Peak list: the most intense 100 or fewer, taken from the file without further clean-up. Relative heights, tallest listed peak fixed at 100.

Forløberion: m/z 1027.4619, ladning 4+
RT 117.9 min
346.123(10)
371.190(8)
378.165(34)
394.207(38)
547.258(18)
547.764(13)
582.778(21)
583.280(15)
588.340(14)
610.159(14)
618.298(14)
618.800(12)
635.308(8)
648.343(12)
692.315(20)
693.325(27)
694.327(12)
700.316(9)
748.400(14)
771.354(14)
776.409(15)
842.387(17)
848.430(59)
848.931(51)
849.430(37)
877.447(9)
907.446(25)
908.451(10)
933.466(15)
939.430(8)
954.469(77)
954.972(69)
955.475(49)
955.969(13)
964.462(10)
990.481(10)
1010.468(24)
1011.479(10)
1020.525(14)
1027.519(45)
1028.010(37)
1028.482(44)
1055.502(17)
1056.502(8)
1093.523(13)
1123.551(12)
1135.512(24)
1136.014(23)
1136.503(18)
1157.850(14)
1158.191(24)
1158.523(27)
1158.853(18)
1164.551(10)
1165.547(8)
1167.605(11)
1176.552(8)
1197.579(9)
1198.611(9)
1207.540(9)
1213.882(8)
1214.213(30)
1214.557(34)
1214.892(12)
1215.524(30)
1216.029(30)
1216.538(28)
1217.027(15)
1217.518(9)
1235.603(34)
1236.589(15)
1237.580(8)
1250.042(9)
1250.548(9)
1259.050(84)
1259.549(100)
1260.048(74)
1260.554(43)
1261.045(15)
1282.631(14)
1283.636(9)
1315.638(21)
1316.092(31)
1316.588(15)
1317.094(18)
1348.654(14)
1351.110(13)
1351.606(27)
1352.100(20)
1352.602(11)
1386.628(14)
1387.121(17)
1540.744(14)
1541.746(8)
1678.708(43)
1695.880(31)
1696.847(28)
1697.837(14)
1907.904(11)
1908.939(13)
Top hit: [Acetyl]-AEPQPAPSGLTDEAAISC[Carbamidomethyl]C[Carbamidomethyl]SDPDPSTKDFLMQQTMLR (99%)
Elemental formula: C171H272N46O63S4 | Explained intensity: 60% | Precursor neutral mass: 4105.818 Da
Peaks accounted for: 648.343 y5, 776.409 y6, 907.446 y7, 1020.525 y8, 1167.605 y9, 1282.631 y10, 1695.880 y14, 848.430 y14++, 1907.904 y16, 954.469 y16++, 1055.502 y18++, 1135.512 y19++, 1215.524 y20++, 1259.050 y21++, 1351.110 y23++, 1386.628 y24++, 1157.850 y31+++, 1213.882 y33+++, 990.481 b10, 1250.042 y21-H2O++, 547.258 b5-H2O, 618.298 b6-H2O, 346.123 internal TDE, 394.207 internal PQPA, 848.931 y14++ isotope, 849.430 y14++ 2nd isotope, 908.451 y7 isotope, 954.972 y16++ isotope, 955.475 y16++ 2nd isotope, 955.969 y16++ 3rd isotope, 1136.014 y19++ isotope, 1158.191 y31+++ isotope, 1158.523 y31+++ 2nd isotope, 1158.853 y31+++ 3rd isotope, 1214.213 y33+++ isotope, 1214.557 y33+++ 2nd isotope, 1214.892 y33+++ 3rd isotope, 1216.029 y20++ isotope, 1216.538 y20++ 2nd isotope, 1250.548 y21-H2O++ isotope, 1259.549 y21++ isotope, 1260.048 y21++ 2nd isotope, 1260.554 y21++ 3rd isotope, 1283.636 y10 isotope, 1351.606 y23++ isotope, 1352.100 y23++ 2nd isotope, 1352.602 y23++ 3rd isotope, 1387.121 y24++ isotope

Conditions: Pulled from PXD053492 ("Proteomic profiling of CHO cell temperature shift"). This sample is of Cricetulus griseus origin. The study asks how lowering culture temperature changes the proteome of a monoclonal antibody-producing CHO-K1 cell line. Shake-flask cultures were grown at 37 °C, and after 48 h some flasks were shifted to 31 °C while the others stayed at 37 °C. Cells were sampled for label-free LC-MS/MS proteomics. Digestion of the proteins employed trypsin. Mass spectrometer Orbitrap Eclipse, fragmentation HCD.